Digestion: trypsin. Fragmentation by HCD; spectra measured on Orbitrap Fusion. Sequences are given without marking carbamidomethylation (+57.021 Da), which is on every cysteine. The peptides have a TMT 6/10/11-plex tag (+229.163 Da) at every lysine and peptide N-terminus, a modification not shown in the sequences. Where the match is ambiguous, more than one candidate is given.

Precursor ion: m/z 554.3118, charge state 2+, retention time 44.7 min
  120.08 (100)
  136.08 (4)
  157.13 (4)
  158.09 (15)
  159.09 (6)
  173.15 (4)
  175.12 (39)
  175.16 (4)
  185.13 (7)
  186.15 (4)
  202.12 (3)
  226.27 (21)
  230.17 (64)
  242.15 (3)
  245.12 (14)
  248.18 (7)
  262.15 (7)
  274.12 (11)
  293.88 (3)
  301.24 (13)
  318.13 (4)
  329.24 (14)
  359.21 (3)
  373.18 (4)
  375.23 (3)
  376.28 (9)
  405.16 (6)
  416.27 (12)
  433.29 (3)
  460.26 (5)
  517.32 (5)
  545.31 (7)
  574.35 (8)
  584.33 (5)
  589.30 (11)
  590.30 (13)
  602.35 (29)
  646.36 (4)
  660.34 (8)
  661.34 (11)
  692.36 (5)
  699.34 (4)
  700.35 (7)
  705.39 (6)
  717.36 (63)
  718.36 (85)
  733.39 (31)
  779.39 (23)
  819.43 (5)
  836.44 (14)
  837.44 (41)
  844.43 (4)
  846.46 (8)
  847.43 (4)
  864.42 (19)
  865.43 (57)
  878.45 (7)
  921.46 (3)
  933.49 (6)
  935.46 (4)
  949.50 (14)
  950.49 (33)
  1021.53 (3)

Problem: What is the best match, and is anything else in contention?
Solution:
#1 VSWMISR (95%)

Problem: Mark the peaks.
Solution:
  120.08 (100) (?)
  136.08 (4) (?)
  157.13 (4) (?)
  158.09 (15) (y1-NH3)
  159.09 (6) (immonium W)
  173.15 (4) (?)
  175.12 (39) (y1)
  175.16 (4) (?)
  185.13 (7) (?)
  186.15 (4) (?)
  202.12 (3) (?)
  226.27 (21) (?)
  230.17 (64) (whole tag)
  242.15 (3) (?)
  245.12 (14) (y2-NH3)
  248.18 (7) (?)
  262.15 (7) (y2)
  274.12 (11) (?)
  293.88 (3) (?)
  301.24 (13) (a1)
  318.13 (4) (?)
  329.24 (14) (b1)
  359.21 (3) (?)
  373.18 (4) (?)
  375.23 (3) (y3)
  376.28 (9) (?)
  405.16 (6) (int(SWM))
  416.27 (12) (b2)
  433.29 (3) (?)
  460.26 (5) (?)
  517.32 (5) (?)
  545.31 (7) (parent-H2O++)
  574.35 (8) (a3)
  584.33 (5) (b3-H2O)
  589.30 (11) (?)
  590.30 (13) (?)
  602.35 (29) (b3)
  646.36 (4) (?)
  660.34 (8) (?)
  661.34 (11) (?)
  692.36 (5) (y5)
  699.34 (4) (?)
  700.35 (7) (?)
  705.39 (6) (a4)
  717.36 (63) (?)
  718.36 (85) (?)
  733.39 (31) (b4)
  779.39 (23) (y6)
  819.43 (5) (?)
  836.44 (14) (?)
  837.44 (41) (?)
  844.43 (4) (?)
  846.46 (8) (?)
  847.43 (4) (?)
  864.42 (19) (?)
  865.43 (57) (?)
  878.45 (7) (?)
  921.46 (3) (?)
  933.49 (6) (?)
  935.46 (4) (?)
  949.50 (14) (?)
  950.49 (33) (?)
  1021.53 (3) (?)

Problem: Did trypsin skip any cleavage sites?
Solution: No site was missed.

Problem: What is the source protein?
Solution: Receptor expression-enhancing protein 3 (REEP3, Q6NUK4), residues 2 to 8.

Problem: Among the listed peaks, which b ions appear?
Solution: b1, b2, b3 and b4.

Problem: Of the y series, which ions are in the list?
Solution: y1, y2, y3, y5 and y6.